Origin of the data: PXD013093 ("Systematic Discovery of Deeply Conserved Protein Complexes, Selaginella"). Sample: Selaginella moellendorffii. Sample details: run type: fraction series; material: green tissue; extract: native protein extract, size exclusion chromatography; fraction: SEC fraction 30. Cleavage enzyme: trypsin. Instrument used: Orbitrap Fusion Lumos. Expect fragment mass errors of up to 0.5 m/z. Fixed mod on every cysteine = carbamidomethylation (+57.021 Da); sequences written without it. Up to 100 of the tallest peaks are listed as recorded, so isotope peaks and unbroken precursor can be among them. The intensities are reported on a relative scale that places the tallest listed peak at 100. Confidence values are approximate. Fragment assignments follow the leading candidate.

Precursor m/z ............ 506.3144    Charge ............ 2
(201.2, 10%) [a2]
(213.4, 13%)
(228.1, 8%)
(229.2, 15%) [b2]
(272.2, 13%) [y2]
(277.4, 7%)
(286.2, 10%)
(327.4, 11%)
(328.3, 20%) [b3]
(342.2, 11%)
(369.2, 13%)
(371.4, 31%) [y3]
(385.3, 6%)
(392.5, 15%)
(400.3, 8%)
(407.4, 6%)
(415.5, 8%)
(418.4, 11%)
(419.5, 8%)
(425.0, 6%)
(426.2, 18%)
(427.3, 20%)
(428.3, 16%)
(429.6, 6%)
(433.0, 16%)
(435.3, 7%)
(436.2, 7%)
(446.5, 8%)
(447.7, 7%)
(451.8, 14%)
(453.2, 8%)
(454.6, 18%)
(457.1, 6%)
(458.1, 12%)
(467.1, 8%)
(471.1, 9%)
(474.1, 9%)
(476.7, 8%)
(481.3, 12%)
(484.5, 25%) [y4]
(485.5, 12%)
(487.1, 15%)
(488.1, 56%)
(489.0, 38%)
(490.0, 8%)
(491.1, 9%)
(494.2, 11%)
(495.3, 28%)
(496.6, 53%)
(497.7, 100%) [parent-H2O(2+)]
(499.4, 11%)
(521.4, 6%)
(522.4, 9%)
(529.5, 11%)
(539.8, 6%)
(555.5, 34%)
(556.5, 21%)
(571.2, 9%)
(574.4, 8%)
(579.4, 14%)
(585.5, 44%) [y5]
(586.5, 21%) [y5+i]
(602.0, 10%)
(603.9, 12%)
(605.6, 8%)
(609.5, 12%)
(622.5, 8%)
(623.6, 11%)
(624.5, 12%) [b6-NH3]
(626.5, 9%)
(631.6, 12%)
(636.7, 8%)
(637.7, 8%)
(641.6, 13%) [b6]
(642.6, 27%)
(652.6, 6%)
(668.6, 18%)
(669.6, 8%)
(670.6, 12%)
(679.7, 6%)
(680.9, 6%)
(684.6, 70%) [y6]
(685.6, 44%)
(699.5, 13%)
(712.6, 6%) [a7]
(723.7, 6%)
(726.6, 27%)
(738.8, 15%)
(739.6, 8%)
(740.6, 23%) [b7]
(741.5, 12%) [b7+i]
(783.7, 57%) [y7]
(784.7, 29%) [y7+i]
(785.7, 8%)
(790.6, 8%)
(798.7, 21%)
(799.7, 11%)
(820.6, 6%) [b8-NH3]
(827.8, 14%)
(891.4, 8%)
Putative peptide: N[Deamidated]IVVTLVPR, 95%
PTMs: deamidation on N1 | Calculated monoisotopic mass: 1010.6124 Da | Intensity explained: 32% | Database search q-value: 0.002 | Neutral mass: 1010.614 Da | Residues the ladder does not order: N1-I2, P8-R9